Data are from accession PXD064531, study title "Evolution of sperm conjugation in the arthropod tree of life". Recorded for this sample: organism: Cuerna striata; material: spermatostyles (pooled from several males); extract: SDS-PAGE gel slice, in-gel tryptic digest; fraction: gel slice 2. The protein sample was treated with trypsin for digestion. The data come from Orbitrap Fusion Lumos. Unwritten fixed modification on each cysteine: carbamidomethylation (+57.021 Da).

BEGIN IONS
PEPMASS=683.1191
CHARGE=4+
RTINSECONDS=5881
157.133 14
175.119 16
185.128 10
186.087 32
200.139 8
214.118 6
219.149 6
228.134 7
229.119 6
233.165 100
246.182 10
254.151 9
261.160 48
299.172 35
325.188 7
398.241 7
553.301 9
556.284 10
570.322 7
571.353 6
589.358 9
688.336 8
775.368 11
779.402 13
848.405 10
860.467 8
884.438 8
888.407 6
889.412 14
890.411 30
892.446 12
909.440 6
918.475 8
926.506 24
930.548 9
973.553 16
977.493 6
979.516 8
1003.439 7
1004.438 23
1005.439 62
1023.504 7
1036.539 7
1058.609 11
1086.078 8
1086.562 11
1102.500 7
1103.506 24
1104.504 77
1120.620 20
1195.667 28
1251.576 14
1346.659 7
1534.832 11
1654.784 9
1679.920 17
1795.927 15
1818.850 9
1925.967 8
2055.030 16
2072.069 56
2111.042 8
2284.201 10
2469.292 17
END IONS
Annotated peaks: 246.182 [y(2)]; 589.358 [y(5)]; 930.548 [y(8)]; 1058.609 [y(9)]; 1195.667 [y(10)]; 1679.920 [y(14)]; 979.516 [y(16)^2+]; 2072.069 [y(17)]; 1036.539 [y(17)^2+]; 1086.078 [y(18)^2+]; 2284.201 [y(19)]; 2469.292 [y(21)]; 261.160 [b(2)]; 2055.030 [y(17)-17]; 918.475 [b(8)-17]; 233.165 [a(2)]; 299.172 [int LAN]; 398.241 [int ANLV]
Shortlist:
1) FLANLVNYDKENIHQDIITELVK [0.99]
Modifications: none | Calculated mass: 2728.4436 Da | Precursor mass error: +1.4 ppm | Share of listed intensity explained: 39% | Backbone bonds with an ion: 11 of 22 | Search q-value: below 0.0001 | Precursor neutral mass: 2728.447 Da